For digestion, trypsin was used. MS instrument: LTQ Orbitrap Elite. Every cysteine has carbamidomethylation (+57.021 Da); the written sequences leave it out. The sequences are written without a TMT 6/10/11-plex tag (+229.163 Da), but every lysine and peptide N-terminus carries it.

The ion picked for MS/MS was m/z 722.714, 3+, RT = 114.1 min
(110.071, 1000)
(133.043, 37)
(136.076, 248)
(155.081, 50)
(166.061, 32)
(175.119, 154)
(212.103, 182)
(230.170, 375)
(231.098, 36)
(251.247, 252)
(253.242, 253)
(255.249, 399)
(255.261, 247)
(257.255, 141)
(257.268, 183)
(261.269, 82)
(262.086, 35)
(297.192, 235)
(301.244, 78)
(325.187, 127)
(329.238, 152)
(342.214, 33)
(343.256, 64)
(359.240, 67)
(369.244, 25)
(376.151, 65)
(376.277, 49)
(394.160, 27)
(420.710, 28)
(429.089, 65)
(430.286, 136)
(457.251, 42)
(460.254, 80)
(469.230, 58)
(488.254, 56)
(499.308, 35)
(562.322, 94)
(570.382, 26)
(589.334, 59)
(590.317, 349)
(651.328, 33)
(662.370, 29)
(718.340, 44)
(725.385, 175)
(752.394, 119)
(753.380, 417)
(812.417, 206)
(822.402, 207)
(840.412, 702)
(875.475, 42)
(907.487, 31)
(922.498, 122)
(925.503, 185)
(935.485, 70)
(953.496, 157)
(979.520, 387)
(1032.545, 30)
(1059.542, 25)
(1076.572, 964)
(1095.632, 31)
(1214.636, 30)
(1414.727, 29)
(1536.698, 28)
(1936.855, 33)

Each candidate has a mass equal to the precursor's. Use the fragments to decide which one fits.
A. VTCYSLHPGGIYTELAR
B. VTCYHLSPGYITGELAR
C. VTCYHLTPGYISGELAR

(A)
Matched b and y ions per candidate: 15 for A, 9 for B and 6 for C.

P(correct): 0.99
What each peak is: 110.07 is H immonium, 133.04 is C(cam) immonium, 136.08 is Y immonium, 155.08 is int. PG, 175.12 is y1, 212.10 is int. PGG, 230.17 is tag ion, 231.10 is int. TE, 262.09 is int. TC, 301.24 is a1, 325.19 is int. PGGI, 329.24 is b1, 342.21 is y3-NH3, 359.24 is y3, 376.15 is int. YTE-H2O, 394.16 is int. YTE, 430.29 is b2, 562.32 is a3, 589.33 is y5, 590.32 is b3, 651.33 is b10^2, 725.39 is a4, 752.39 is y6, 753.38 is b4, 812.42 is a5, 822.40 is b5-H2O, 840.41 is b5, 922.50 is y8, 925.50 is a6, 935.49 is b6-H2O, 953.50 is b6, 979.52 is y9, 1059.54 is y10-NH3, 1076.57 is y10, 1414.73 is b11